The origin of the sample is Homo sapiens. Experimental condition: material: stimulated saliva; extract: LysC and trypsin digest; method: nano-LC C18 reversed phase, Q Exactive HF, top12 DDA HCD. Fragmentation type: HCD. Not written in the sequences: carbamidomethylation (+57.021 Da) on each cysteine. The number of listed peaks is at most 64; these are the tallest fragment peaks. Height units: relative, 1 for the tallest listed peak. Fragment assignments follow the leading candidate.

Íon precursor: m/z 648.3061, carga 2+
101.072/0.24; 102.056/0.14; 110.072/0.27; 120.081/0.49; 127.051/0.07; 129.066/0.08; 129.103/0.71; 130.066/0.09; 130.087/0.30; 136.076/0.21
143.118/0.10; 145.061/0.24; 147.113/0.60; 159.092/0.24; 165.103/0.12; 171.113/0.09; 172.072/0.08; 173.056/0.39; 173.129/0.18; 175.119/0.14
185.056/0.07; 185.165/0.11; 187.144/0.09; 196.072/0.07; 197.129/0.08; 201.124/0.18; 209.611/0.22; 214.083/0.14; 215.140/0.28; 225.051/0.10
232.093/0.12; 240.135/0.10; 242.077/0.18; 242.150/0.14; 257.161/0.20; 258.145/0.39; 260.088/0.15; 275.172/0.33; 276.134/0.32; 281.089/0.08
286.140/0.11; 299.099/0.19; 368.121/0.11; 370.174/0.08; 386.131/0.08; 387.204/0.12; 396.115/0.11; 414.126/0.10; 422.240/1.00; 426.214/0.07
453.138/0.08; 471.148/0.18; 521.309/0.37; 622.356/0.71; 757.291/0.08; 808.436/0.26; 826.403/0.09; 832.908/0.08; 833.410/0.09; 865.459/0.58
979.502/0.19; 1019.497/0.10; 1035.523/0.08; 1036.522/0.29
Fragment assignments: 147.113 [y1], 275.172 [y2], 422.240 [y3], 521.309 [y4], 622.356 [y5], 808.436 [y6], 865.459 [y7], 979.502 [y8], 1036.522 [y9], 173.056 [b2], 260.088 [b3], 129.103 [y1-H2O], 130.087 [y1-NH3], 257.161 [y2-H2O], 258.145 [y2-NH3], 1019.497 [y9-NH3], 242.077 [b3-H2O], 299.099 [b4-H2O], 414.126 [b5-NH3], 471.148 [b6-NH3], 757.291 [b8-H2O], 145.061 [a2], 232.093 [a3], 172.072 [int GN], 173.129 [int TV-CO], 201.124 [int TV], 276.134 [int FQ], 387.204 [int WTV], 101.072 [immonium Q], 120.081 [immonium F], 159.092 [immonium W]
Top candidate: DGSGNGWTVFQK
Match confidence: high
Mods: none | Chemical formula: C57H82N16O19 | Calculated monoisotopic mass: 1294.5942 Da | Precursor mass error: +2.6 ppm | Cleavages seen: 10 of 11 | Organism: Homo sapiens | Precursor neutral mass: 1294.598 Da | Residues whose order the peaks leave open: D1-G2